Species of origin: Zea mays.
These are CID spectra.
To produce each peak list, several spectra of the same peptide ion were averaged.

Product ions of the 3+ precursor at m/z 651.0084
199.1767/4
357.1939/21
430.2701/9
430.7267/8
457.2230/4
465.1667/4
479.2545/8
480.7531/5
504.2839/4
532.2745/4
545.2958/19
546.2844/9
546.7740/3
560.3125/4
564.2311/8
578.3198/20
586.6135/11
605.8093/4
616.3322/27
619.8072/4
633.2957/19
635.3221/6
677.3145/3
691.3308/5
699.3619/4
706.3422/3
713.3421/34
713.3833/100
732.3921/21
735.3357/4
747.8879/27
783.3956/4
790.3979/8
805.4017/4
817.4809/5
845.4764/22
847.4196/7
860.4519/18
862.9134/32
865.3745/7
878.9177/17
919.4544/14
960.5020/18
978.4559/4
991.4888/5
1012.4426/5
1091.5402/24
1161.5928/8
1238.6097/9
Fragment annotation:
y4+	430.27
y5+ +D	545.30
y6+ +A	616.33
y7+ +P	713.38
y7++	357.19
y8+ +F	860.45
y8++	430.73
y9+ +M	991.49
y11+ +GL	1161.59
y13++ +HV	699.36
y14++ +P	747.89
y15++ +D	805.40
y16++ +D	862.91
y17++ +L	919.45
b4+	457.22
b6+ +PH	691.33
b7+ +V	790.40
b8+ +G	847.42
b9+ +L	960.50
b9++	480.75
b10+ +M	1091.54
b11+ +F	1238.61
b11++	619.81
a2+	199.18
int(DDPH)	465.17
int(PHVGL)	504.28
int(PHVGLM)	635.32
Match: LLDDPHVGLMFPADAIAR
Est. probability: 0.99
Formula: C88H139N23O25S
Calculated monoisotopic mass: 1950.0033 Da
Share of listed intensity explained: 65%
Order not fixed by the main ion series: A15-R18